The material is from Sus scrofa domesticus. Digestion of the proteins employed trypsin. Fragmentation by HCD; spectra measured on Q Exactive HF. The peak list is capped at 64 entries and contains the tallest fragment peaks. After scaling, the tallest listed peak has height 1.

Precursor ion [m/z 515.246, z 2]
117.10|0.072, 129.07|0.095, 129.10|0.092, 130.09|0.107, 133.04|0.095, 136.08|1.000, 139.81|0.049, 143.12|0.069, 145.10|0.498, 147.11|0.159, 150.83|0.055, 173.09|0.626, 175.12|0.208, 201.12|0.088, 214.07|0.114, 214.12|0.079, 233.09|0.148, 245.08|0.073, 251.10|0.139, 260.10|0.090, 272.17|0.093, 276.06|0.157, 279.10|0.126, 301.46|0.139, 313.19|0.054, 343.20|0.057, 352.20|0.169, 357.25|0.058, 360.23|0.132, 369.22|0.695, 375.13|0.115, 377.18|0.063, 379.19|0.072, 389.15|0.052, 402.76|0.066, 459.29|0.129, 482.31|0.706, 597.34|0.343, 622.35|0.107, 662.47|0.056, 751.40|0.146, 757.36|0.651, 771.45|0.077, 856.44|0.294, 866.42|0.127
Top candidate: YDEYVNVK, probability 99%
Modifications: none | Elemental formula: C47H68N10O16 | Cleavages seen: 6 of 7 | Precursor neutral mass: 1028.477 Da | Order not shown by the fragments: N6-V7
Peak identities: 129.10 is y1-H2O | 130.09 is y1-NH3 | 136.08 is imm Y | 147.11 is y1 | 251.10 is a2 | 279.10 is b2 | 313.19 is int VNV | 343.20 is y3-NH3 | 360.23 is y3 | 377.18 is int YVN | 459.29 is y4 | 622.35 is y5 | 751.40 is y6 | 866.42 is y7